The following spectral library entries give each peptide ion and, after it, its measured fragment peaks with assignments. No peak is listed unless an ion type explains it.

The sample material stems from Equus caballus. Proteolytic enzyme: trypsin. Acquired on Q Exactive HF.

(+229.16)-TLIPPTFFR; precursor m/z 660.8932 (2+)
<pre>
112.087, 4.7 = immonium R-NH3
120.081, 42.0 = immonium F
158.092, 9.2 = y1-NH3
175.119, 43.5 = y1
195.113, 3.2 = PP internal
230.170, 51.0 = whole tag
267.150, 4.4 = FF-CO internal
278.150, 7.5 = PPT-H2O internal
295.144, 3.4 = FF internal
296.160, 9.6 = PPT internal
303.223, 15.1 = a1
305.161, 11.2 = y2-NH3
322.188, 5.6 = y2
331.218, 43.7 = b1
416.306, 14.2 = a2
426.291, 4.6 = b2-H2O
443.229, 10.2 = PPTF internal
444.302, 83.9 = b2
452.230, 2.9 = y3-NH3
469.256, 3.3 = y3
529.391, 19.2 = a3
557.386, 100.0 = b3
590.297, 7.2 = PPTFF internal
650.331, 4.4 = y5-NH3
651.892, 5.1 = prec-H2O^2+
667.356, 8.0 = y5
746.401, 3.9 = y6-H2O
747.382, 40.3 = y6-NH3
764.409, 79.9 = y6
852.538, 5.7 = b6
877.492, 13.9 = y7
990.578, 17.8 = y8
999.612, 3.0 = b7
</pre>
P(correct): 99%

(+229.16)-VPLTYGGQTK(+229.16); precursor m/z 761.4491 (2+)
<pre>
136.076, 3.8 = immonium Y
183.149, 5.9 = PL-CO internal
211.144, 3.5 = PL internal
230.170, 100.0 = whole tag
294.181, 1.6 = PLT-H2O internal
301.244, 38.2 = a1
312.191, 3.5 = PLT internal
329.238, 40.1 = b1
376.276, 9.9 = y1
426.291, 1.9 = b2
477.323, 7.1 = y2
539.376, 2.9 = b3
597.340, 1.9 = y9^2+
605.383, 2.3 = y3
640.423, 2.1 = b4
662.403, 4.8 = y4
719.424, 12.2 = y5
882.488, 8.7 = y6
983.536, 8.6 = y7
1096.622, 2.8 = y8
1175.660, 1.7 = y9-H2O
1176.653, 2.2 = y9-NH3
1193.673, 30.4 = y9
</pre>
P(correct): 99%

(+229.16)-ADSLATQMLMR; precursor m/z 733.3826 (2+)
<pre>
112.087, 7.1 = immonium R-NH3
158.092, 10.5 = y1-NH3
175.119, 68.9 = y1
212.103, 5.8 = TQ-H2O internal
230.113, 10.9 = TQ internal
230.170, 100.0 = whole tag
273.212, 14.9 = a1
289.132, 14.5 = y2-NH3
301.207, 15.3 = b1
306.159, 5.6 = y2
402.215, 6.8 = y3-NH3
416.234, 43.1 = b2
419.242, 6.8 = y3
503.266, 14.4 = b3
533.258, 6.1 = y4-NH3
550.284, 6.1 = y4
588.353, 8.6 = a4
616.350, 30.0 = b4
678.342, 5.2 = y5
687.386, 38.2 = b5
724.386, 6.5 = prec-H2O^2+
770.424, 11.6 = b6-H2O
779.390, 9.1 = y6
788.433, 15.3 = b6
850.426, 10.2 = y7
888.498, 5.0 = a7
898.481, 8.1 = b7-H2O
916.493, 31.6 = b7
963.509, 7.3 = y8
1047.533, 20.8 = b8
1050.542, 50.1 = y9
1160.621, 7.2 = b9
1165.571, 17.1 = y10
</pre>
P(correct): 99%

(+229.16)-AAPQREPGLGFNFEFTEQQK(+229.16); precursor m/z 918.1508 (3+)
<pre>
120.081, 14.0 = immonium F
230.170, 100.0 = whole tag
273.212, 6.6 = a1
301.207, 12.5 = b1
344.250, 3.9 = a2
372.244, 13.6 = b2
376.275, 37.7 = y1
377.232, 3.4 = b5^2+
504.334, 8.6 = y2
632.393, 10.2 = y3
734.402, 6.2 = b12^2+
734.898, 7.5 = b12^2+ M+1
761.435, 6.8 = y4
799.417, 3.3 = b13-NH3^2+
807.934, 3.8 = b13^2+
862.482, 8.4 = y5
865.473, 6.2 = b6-NH3
872.452, 10.9 = b14^2+
945.986, 3.3 = b15^2+
1009.552, 8.4 = y6
1138.596, 5.0 = y7
1191.106, 4.3 = y18^2+
</pre>
P(correct): 99%

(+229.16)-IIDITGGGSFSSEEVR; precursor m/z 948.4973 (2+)
<pre>
112.087, 2.6 = immonium R-NH3
120.081, 11.2 = immonium F
158.092, 8.0 = y1-NH3
175.119, 38.9 = y1
217.082, 2.7 = SE internal
229.118, 2.6 = ID internal
230.170, 100.0 = whole tag
257.160, 6.1 = y2-NH3
274.187, 40.2 = y2
315.259, 47.2 = a1
343.254, 64.7 = b1
346.124, 3.0 = SEE internal
403.229, 12.3 = y3
428.343, 5.4 = a2
456.338, 21.1 = b2
571.365, 96.4 = b3
619.304, 3.4 = y5
656.454, 3.7 = a4
684.449, 17.4 = b4
706.336, 4.1 = y6
785.496, 11.3 = b5
842.518, 4.3 = b6
853.405, 2.7 = y7
899.540, 5.0 = b7
939.494, 6.0 = prec-H2O^2+
956.560, 5.2 = b8
997.456, 3.2 = y9
1025.584, 4.4 = b9-H2O
1043.593, 8.2 = b9
1054.479, 6.2 = y10
1111.500, 17.9 = y11
1190.659, 3.0 = b10
1194.539, 2.6 = y12-H2O
1212.547, 27.4 = y12
1307.619, 3.1 = y13-H2O
1325.633, 42.6 = y13
1423.640, 3.0 = y14-NH3
1440.655, 22.7 = y14
1535.736, 2.6 = y15-H2O
1553.744, 27.7 = y15
1622.809, 5.3 = b14
</pre>
P(correct): 99%

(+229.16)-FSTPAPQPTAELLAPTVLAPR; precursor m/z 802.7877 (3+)
<pre>
171.112, 10.4 = TP-CO internal
175.119, 5.0 = y1
181.097, 18.2 = TP-H2O internal
198.124, 6.3 = PQ-CO internal
199.107, 16.0 = TP internal
201.087, 5.2 = AE internal
226.118, 35.8 = PQ internal
230.170, 43.6 = whole tag
252.134, 15.7 = TPA-H2O internal
255.145, 10.3 = y2-NH3
270.144, 13.1 = TPA internal
272.171, 10.6 = y2
280.165, 4.0 = PTV-H2O internal
298.176, 6.4 = PTV internal
343.209, 7.8 = y3
377.237, 8.3 = b1
399.187, 33.0 = PTAE internal
411.260, 4.3 = PTVL internal
456.292, 5.2 = y4
464.267, 7.4 = b2
482.297, 5.6 = PTVLA internal
512.271, 7.2 = PTAEL internal
537.322, 5.6 = a3
547.307, 8.1 = b3-H2O
555.360, 4.2 = y5
565.318, 37.6 = b3
624.298, 5.0 = PQPTAE internal
656.408, 4.9 = y6
705.412, 17.2 = a5
733.407, 100.0 = b5
753.461, 64.3 = y7
824.497, 42.6 = y8
930.524, 12.2 = a7
937.581, 34.2 = y9
958.518, 67.3 = b7
1050.665, 13.1 = y10
1179.708, 11.5 = y11
1250.745, 8.8 = y12
1351.793, 4.8 = y13
1430.837, 4.1 = y14-H2O
1448.849, 19.9 = y14
</pre>
P(correct): 99%